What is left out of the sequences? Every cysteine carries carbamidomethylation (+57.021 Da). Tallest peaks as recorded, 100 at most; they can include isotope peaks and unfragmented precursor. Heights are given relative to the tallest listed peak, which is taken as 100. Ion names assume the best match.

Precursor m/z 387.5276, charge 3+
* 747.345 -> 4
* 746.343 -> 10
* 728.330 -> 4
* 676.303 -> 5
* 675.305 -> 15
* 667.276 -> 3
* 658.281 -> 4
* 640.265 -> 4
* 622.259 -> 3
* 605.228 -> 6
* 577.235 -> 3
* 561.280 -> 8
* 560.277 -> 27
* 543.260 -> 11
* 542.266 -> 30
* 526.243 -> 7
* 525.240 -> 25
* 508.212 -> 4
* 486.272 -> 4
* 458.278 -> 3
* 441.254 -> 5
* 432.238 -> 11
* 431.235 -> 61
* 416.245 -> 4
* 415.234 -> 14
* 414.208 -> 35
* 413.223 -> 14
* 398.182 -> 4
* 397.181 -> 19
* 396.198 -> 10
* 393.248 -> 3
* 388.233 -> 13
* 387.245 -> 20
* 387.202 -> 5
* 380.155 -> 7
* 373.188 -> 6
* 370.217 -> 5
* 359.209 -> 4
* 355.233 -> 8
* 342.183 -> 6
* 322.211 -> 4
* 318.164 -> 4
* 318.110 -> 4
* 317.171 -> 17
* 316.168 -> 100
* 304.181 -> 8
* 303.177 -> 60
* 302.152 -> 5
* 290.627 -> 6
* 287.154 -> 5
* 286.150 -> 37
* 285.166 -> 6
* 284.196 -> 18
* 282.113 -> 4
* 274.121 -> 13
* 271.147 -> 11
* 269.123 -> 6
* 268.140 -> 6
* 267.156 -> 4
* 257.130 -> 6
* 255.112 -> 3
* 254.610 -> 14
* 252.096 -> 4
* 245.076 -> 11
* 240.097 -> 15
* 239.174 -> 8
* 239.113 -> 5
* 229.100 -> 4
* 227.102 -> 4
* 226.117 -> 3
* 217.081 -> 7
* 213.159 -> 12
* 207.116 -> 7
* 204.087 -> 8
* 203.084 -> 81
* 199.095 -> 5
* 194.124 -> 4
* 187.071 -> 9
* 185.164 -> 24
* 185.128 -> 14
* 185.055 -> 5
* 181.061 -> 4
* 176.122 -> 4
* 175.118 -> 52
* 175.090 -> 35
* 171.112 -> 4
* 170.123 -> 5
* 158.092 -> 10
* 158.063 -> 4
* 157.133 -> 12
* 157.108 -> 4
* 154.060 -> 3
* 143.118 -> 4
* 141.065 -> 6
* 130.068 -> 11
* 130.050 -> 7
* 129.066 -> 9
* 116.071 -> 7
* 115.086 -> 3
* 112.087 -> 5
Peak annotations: 175.118 (y1 +R), 303.177 (y2 +Q), 431.235 (y3 +Q), 560.277 (y4 +E), 675.305 (y5 +D), 746.343 (y6 +A), 203.084 (b2 +MA), 316.168 (b3 +L), 415.234 (b4 +V), 486.272 (b5 +A), 157.108 (y1-18), 158.092 (y1-17), 285.166 (y2-18), 286.150 (y2-17), 413.223 (y3-18), 414.208 (y3-17), 542.266 (y4-18), 658.281 (y5-17), 728.330 (y6-18), 175.090 (a2), 387.245 (a4), 458.278 (a5), 143.118 (internal-VA-28), 157.133 (internal-AL-28), 171.112 (internal-VA), 185.128 (internal-AL), 185.164 (internal-LV-28), 187.071 (internal-AD), 213.159 (internal-LV), 217.081 (internal-DE-28), 245.076 (internal-DE), 284.196 (internal-ALV), 355.233 (internal-ALVA), 112.087 (immonium R-17), 176.122 (y1 isotope), 204.087 (b2 isotope), 287.154 (y2-17 isotope), 304.181 (y2 isotope), 317.171 (b3 isotope), 432.238 (y3 isotope), 561.280 (y4 isotope), 676.303 (y5 isotope), 747.345 (y6 isotope)
Proposed sequence: MALVADEQQR - 99%
Molecular formula: C47H81N15O17S; Error: -3.9 ppm; Neutral mass: 1159.561 Da; Order not shown by the fragments: M1-A2

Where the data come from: Species of origin: Homo sapiens. enzyme=trypsin. Fragmentation | HCD.